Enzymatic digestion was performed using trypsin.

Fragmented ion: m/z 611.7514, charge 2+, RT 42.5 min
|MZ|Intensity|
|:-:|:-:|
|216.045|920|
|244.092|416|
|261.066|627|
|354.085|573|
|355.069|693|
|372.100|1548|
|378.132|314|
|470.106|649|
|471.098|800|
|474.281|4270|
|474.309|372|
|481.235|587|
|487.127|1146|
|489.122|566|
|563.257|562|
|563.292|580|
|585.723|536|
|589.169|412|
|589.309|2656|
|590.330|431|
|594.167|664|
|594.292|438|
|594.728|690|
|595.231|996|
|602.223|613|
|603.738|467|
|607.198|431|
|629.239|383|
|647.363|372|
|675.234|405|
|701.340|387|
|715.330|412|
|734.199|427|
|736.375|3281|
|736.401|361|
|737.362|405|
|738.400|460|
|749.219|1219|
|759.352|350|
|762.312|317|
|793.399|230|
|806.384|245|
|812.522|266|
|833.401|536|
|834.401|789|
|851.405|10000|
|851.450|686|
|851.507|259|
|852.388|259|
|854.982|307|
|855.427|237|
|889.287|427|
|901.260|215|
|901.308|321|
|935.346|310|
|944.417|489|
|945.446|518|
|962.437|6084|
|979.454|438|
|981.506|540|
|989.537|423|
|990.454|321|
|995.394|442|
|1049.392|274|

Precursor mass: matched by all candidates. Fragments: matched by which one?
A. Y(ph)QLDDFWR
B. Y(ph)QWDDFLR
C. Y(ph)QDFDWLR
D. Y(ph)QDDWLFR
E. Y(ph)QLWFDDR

C, that is, Y(ph)QDFDWLR. Tally of matched b and y ions: 3 for A, 3 for B, 8 for C, 6 for D and 3 for E.

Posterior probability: 99%
What each peak is:
216.045	a1
244.092	internal QD
354.085	b2-H2O
355.069	b2-NH3
372.100	b2
378.132	internal DFD
474.281	y3
481.235	y7-H2O 2+
487.127	b3
589.309	y4
736.375	y5
749.219	b5
833.401	y6-H2O
851.405	y6
962.437	y7-NH3
979.454	y7